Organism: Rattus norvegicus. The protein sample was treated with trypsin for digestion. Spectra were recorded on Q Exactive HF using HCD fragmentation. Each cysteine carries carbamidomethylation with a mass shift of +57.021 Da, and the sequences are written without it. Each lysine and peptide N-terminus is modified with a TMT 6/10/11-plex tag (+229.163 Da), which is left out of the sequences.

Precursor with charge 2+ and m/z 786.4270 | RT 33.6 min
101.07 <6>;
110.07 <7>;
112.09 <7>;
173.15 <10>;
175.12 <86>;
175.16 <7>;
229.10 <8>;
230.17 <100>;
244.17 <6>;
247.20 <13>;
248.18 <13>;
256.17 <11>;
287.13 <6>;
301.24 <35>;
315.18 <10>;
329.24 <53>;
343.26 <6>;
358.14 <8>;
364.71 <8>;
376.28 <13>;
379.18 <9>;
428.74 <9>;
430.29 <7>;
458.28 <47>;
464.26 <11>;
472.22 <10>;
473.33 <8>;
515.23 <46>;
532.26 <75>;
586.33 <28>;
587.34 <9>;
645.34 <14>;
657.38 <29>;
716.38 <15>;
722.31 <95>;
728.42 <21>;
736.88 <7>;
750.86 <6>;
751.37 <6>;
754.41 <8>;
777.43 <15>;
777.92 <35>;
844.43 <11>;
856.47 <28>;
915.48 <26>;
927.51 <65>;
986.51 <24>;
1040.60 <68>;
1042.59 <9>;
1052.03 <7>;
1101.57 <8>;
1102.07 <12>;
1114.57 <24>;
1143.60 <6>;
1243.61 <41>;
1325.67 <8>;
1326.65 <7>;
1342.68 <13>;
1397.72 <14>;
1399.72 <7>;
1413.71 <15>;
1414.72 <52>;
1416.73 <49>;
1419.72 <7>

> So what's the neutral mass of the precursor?
1570.839 Da, i.e. (m/z − 1.00728) × 2.

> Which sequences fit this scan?
VEQAAQAIPMER (prob. 99%)

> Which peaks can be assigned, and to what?
immonium Q at 101.07 | immonium R-NH3 at 112.09 | y1 at 175.12 | int(PM) at 229.10 | whole tag at 230.17 | y2-NH3 at 287.13 | a1 at 301.24 | b1 at 329.24 | int(PME) at 358.14 | a2 at 430.29 | b2 at 458.28 | y4-NH3 at 515.23 | y4 at 532.26 | y5 at 645.34 | b4 at 657.38 | y6 at 716.38 | b5 at 728.42 | prec-H2O++ at 777.43 | prec-NH3++ at 777.92 | y7 at 844.43 | b6 at 856.47 | y8 at 915.48 | b7 at 927.51 | y9 at 986.51 | b8 at 1040.60 | y10 at 1114.57 | y11 at 1243.61

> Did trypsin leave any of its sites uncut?
None were missed.

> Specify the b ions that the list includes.
b1, b2, b4, b5, b6, b7 and b8.

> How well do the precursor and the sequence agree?
Calc. m/z 786.4243, error +3.5 ppm.

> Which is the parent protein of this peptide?
Amyloid beta precursor like protein 1 (Aplp1, A6J9X4), residues 107 to 118.